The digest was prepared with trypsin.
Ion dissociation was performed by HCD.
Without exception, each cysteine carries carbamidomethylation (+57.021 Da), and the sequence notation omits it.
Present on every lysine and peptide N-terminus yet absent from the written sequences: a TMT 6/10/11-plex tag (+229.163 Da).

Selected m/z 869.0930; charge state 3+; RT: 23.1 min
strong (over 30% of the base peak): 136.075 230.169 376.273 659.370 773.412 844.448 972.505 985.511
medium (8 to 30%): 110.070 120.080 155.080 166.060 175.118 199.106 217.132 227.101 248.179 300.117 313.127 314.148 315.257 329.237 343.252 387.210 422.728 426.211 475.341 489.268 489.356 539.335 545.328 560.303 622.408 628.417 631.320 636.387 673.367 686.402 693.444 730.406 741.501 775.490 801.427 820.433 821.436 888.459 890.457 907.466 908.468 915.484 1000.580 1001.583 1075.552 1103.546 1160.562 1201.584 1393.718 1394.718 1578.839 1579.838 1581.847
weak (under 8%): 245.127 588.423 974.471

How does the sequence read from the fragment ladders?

The precursor sits at m/z 869.0930 with charge 3+, so the neutral mass is 2604.257 Da.

Reading the y ions from the C-terminus, with water plus a proton (19.018) as the start:
y1 376.273: +357.255 = K(+229.16)
y2 539.335: +163.062 = Y
y3 686.402: +147.067 = F
y4 801.427: +115.025 = D
y5 888.459: +87.032 = S
y6 985.511: +97.052 = P
y8 1201.584: +216.073 = a gap consistent with D + T, or E + S
Step from the last y ion to MH+: 1403.68 = a gap, left open

b series | from N-terminus | start H+ (1.007):
b1 329.237: +328.230 = V with the terminal +229.16
b2 489.268: +160.031 = C(+57.02)
b3 560.303: +71.035 = A
b4 659.370: +99.067 = V
b5 773.412: +114.042 = N
b6 844.448: +71.036 = A
b7 915.484: +71.036 = A
b8 972.505: +57.021 = G
b9 1103.546: +131.041 = M
b10 1160.562: +57.016 = G

Across the two ladders, b 1160.562 to the complement of y 1201.584: 244.13 = a gap consistent with F + P, or L/I + M

From these steps alone: VCAVNAAGMG[244.13 Da][216.073 Da]PSDFYK.

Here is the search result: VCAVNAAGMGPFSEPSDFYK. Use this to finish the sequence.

Gap 244.13 -> PF (244.121)
Gap 216.073 -> SE (216.075)
Whole peptide: calculated 2604.276 Da, measured 2604.257.

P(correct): 99%
Fragment annotation:
230.169,tag ion
376.273,y1
985.511,y6
972.505,b8
773.412,b5
844.448,b6
659.370,b4
136.075,imm(Y)
560.303,b3
120.080,imm(F)
686.402,y3
915.484,b7
539.335,y2
217.132,internal PF-CO
1160.562,b10
1103.546,b9
888.459,y5
155.080,internal GP
801.427,y4
489.268,b2
329.237,b1
1075.552,a9
227.101,internal EP
199.106,internal EP-CO
1201.584,y8
300.117,internal PSD
245.127,internal PF